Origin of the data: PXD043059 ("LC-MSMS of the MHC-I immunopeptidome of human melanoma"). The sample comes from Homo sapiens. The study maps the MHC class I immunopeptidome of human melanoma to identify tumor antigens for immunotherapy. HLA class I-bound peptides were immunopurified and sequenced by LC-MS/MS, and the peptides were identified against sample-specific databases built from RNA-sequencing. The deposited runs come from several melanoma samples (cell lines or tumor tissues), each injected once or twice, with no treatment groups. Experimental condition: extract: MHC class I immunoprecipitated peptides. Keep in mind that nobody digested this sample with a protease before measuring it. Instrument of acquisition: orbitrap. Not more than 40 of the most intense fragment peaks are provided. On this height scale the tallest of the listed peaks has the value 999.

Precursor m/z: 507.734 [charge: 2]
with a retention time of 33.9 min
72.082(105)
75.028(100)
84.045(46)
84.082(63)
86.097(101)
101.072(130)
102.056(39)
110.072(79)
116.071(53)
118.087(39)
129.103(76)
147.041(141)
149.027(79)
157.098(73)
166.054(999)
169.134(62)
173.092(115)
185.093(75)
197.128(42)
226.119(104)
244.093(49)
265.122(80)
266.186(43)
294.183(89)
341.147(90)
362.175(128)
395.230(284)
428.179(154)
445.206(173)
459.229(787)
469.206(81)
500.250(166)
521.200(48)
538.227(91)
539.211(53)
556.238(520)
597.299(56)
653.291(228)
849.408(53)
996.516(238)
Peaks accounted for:
72.082: V immonium
84.045: Q-NH3 immonium
101.072: Q immonium
102.056: y1-CH4SO
157.098: a2
166.054: y1
169.134: internal PV-CO
185.093: b2
197.128: internal PV
226.119: internal PQ
244.093: internal QD
265.122: y2
294.183: internal PPV
341.147: internal PQD
362.175: y3
395.230: y4-CH4SO
428.179: b4
459.229: y4
469.206: internal PQDQ
538.227: b5-H2O
539.211: b5-NH3
556.238: b5
653.291: b6
849.408: b8
Rank 1: SPQDQPPVM[Oxidation]
ID confidence: 0.99
PTMs: oxidation on M9
Chemical formula: C42H67N11O16S
Calculated mass: 1013.4488 Da
Matched intensity: 74%
Organism: Homo sapiens